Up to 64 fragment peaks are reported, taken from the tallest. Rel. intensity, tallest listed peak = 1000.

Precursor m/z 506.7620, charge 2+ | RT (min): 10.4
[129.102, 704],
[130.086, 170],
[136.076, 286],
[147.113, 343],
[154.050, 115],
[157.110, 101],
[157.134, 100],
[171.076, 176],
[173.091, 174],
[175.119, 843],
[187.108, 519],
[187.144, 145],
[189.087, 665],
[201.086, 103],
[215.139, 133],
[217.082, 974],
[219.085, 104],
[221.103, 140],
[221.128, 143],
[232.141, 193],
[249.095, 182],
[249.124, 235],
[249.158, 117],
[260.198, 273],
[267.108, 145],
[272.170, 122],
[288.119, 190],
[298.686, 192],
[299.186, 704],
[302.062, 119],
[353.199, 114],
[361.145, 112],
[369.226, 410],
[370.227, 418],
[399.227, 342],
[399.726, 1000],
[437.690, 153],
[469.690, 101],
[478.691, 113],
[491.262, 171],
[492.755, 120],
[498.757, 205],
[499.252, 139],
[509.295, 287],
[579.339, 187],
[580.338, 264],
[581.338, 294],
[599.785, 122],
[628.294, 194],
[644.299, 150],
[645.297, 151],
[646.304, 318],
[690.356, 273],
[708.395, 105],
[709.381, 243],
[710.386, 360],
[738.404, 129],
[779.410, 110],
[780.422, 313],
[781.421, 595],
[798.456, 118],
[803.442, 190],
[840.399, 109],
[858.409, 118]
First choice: SEAEARPPR
Posterior probability: 99%
PTMs: none
Matched intensity: 24%
Bonds covered: 6 of 8
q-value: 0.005
Peptide ends: one end was not made by the enzyme
Assignments: 217.082 = b2, 175.119 = y1, 189.087 = a2, 369.226 = y3, 298.686 = y5^2+, 288.119 = b3, 579.339 = y5-NH3, 644.299 = b6, 272.170 = y2, 779.410 = y7-NH3, 157.110 = y1-H2O

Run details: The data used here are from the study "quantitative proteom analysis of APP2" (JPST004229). Species of origin: Arabidopsis thaliana. The study examines how Rubisco large subunit (RbcL) in Arabidopsis is processed at its N-terminus by chloroplast aminopeptidases (MetAP1C, AMPP2) and the acetyltransferase GNAT7. It asks how disrupting this pathway affects Rubisco assembly, stimulation and stability. This dataset is a quantitative proteome analysis related to AMPP2. Protein cleavage by trypsin. Peptides were fragmented with HCD and the spectra were recorded on Orbitrap Exploris 480.